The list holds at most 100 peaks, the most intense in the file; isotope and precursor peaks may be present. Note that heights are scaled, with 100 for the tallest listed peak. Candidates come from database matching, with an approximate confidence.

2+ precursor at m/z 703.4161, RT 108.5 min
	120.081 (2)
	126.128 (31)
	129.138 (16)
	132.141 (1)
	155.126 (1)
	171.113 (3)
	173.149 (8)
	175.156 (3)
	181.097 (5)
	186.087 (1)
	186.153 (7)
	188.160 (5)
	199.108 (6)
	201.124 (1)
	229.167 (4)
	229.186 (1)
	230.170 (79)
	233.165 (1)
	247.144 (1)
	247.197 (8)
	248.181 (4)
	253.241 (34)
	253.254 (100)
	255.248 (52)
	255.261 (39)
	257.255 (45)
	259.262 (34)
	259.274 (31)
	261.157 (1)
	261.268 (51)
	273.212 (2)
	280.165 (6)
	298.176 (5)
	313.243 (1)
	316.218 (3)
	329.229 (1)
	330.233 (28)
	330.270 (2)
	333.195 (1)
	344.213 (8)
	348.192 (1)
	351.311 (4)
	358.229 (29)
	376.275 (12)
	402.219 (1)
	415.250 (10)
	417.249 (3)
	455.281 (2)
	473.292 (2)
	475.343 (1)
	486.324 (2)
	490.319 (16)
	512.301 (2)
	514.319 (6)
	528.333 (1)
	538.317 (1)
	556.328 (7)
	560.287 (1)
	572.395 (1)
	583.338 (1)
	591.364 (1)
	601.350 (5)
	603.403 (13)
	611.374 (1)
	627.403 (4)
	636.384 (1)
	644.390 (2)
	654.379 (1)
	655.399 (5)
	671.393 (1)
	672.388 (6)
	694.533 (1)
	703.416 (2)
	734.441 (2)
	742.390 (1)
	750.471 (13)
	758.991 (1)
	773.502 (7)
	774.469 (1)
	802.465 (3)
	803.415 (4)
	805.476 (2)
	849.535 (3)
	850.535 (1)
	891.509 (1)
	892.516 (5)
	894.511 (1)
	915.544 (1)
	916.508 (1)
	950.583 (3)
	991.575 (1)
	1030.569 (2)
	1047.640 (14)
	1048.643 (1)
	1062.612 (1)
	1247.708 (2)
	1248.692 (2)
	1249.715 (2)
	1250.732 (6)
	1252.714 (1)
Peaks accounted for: 376.275: y1 +K[TMT6plex], 490.319: y2 +N, 603.403: y3 +L, 734.441: y4 +M, 805.476: y5 +A, 892.516: y6 +S, 991.575: y7 +V, 1062.612: y8 +A, 344.213: b1 +[TMT6plex]-N, 415.250: b2 +A, 514.319: b3 +V, 601.350: b4 +S, 672.388: b5 +A, 916.508: b7 +ML, 473.292: y2-17, 583.338: b4-18, 654.379: b5-18, 316.218: a1, 486.324: a3, 644.390: a5, 703.416: precursor^2+, 230.170: intact tag, 126.128: tag reporter, 129.138: tag reporter
Peptide: [TMT6plex]-NAVSAMLNK[TMT6plex]
Confidence: probable
Runners-up: -
PTMs: a TMT 6/10/11-plex tag on the N-terminus and a TMT 6/10/11-plex tag on K9; Monoisotopic mass: 1404.8165 Da; Precursor mass error: +0.8 ppm; Bond coverage: 8 of 8; Precursor neutral mass: 1404.818 Da; Order not fixed by the main ion series: none

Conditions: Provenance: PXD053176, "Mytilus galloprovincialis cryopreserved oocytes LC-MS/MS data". The sample originates from Mytilus galloprovincialis. Protein extraction, acetone precipitation, TCEP reduction, iodoacetamide alkylation, trypsin digestion, TMT10plex labelling, multiplexing and pre-fractionation into 8 fractions; LC-ESI-MS/MS on an LTQ Orbitrap Elite. Experimental condition: material: oocytes; multiplexed conditions: seawater control, DMSO 1.5 M, ethylene glycol 1.5 M, each cryoprotectant with flash freezing or monitored slow freezing; fraction: 7. The protease used was trypsin. Analysis was carried out on LTQ Orbitrap Elite.